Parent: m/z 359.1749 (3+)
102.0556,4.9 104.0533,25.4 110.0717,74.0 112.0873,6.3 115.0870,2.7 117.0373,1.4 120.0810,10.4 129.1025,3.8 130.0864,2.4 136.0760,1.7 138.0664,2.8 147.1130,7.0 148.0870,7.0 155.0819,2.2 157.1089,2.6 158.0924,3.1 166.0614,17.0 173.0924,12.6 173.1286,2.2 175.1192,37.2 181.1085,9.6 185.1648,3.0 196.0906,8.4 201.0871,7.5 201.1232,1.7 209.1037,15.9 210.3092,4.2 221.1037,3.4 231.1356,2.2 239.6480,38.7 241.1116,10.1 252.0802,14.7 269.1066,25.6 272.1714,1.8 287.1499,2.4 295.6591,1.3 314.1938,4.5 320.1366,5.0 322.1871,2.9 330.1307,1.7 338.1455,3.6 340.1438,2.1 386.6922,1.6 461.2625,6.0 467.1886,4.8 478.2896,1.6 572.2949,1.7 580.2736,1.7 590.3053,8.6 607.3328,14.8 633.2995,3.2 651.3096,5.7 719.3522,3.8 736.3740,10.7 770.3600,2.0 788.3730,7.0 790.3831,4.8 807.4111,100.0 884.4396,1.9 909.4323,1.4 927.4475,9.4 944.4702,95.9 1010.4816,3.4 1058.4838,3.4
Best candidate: MHAEEFRR
Confidence: firm
Monoisotopic mass: 1074.5029 Da
Error: -0.0 ppm
Bond coverage: 6 of 7
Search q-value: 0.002
Taxon: Bacillus subtilis
Observed mass: 1074.503 Da
Peptide ends: one end was not made by the enzyme
Stretches of unproven order: F6-R7
Matched peaks:
m/z 102.06: immonium E
m/z 104.05: immonium M
m/z 110.07: immonium H
m/z 112.09: immonium R-NH3
m/z 120.08: immonium F
m/z 157.11: y1-H2O
m/z 158.09: y1-NH3
m/z 173.09: int. AE-CO
m/z 175.12: y1
m/z 181.11: int. HA-CO
m/z 201.09: int. AE
m/z 209.10: int. HA
m/z 231.14: y3-NH3++
m/z 239.65: y3++
m/z 241.11: a2
m/z 269.11: b2
m/z 295.66: y4-NH3++
m/z 314.19: y2-NH3
m/z 320.14: int. HAE-H2O
m/z 330.13: int. AEE
m/z 338.15: int. HAE
m/z 340.14: b3
m/z 461.26: y3-NH3
m/z 467.19: int. HAEE
m/z 478.29: y3
m/z 590.31: y4-NH3
m/z 607.33: y4
m/z 719.35: y5-NH3
m/z 736.37: y5
m/z 790.38: y6-NH3
m/z 807.41: y6
m/z 927.45: y7-NH3
m/z 944.47: y7

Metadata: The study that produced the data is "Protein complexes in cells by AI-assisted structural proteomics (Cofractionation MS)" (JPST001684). The sample material stems from Bacillus subtilis subsp. subtilis str. 168. Conditions of this sample: strain: 168. Peptides were generated by digestion with trypsin. Note that the instrument was Q Exactive.